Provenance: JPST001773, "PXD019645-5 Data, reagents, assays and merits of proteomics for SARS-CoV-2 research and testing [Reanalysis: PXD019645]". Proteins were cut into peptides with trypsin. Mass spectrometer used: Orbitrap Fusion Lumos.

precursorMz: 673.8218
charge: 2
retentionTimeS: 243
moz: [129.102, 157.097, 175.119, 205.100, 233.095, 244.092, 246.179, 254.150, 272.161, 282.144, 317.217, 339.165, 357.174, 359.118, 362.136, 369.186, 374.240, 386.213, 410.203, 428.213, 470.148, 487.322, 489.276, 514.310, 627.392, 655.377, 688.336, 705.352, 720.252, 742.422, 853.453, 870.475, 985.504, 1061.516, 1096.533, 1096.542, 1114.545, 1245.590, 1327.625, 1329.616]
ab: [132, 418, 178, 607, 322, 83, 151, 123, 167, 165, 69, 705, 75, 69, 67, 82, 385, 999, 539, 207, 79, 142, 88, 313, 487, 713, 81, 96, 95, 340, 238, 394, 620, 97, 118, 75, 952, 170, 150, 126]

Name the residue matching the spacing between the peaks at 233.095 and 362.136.
The gap comes to 129.041. The residue that fits is glutamate (E), residue mass 129.043.

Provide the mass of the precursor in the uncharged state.
Mass (neutral) 1345.629 Da, computed as (m/z − 1.00728) × 2.

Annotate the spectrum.
175.119 is y(1); 386.213 is y(3); 514.310 is y(4); 627.392 is y(5); 742.422 is y(6); 870.475 is y(7); 985.504 is y(8); 1114.545 is y(9); 1245.590 is y(10); 233.095 is b(2); 362.136 is b(3); 720.252 is b(6); 369.186 is y(3)-NH3; 853.453 is y(7)-NH3; 1096.542 is y(9)-H2O; 205.100 is a(2); 244.092 is int. DQ; 357.174 is int. QDL; 359.118 is int. DQD

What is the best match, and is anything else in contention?
#1 TMEDQDLKPNR: 99%